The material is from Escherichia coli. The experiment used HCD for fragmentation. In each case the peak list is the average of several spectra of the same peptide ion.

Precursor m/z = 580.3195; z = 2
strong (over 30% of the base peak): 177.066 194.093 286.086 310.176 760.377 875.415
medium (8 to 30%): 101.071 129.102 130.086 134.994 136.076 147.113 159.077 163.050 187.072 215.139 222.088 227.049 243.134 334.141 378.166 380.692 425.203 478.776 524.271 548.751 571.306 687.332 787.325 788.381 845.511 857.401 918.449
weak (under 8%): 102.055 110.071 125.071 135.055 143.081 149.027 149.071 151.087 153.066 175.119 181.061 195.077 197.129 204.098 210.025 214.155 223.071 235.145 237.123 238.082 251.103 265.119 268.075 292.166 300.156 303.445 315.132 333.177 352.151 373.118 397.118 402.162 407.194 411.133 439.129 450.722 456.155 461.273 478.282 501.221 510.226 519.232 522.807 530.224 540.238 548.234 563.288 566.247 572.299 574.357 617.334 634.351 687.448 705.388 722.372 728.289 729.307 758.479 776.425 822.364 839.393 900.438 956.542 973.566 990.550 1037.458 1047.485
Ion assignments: 147.113 [y1]; 333.177 [y3]; 461.273 [y4]; 574.357 [y5]; 758.479 [y7]; 845.511 [y8]; 973.566 [y9]; 522.807 [y10^2]; 187.072 [b2]; 315.132 [b3]; 402.162 [b4]; 129.102 [y1-H2O]; 130.086 [y1-NH3]; 956.542 [y9-NH3]; 478.282 [y9-H2O^2]; 478.776 [y9-NH3^2]; 159.077 [a2]; 101.071 [imm(Q)]; 102.055 [imm(E)]
Top hit: DAQSALLKGEK (0.90)
Matched intensity: 16%
Backbone bonds with an ion: 8 of 10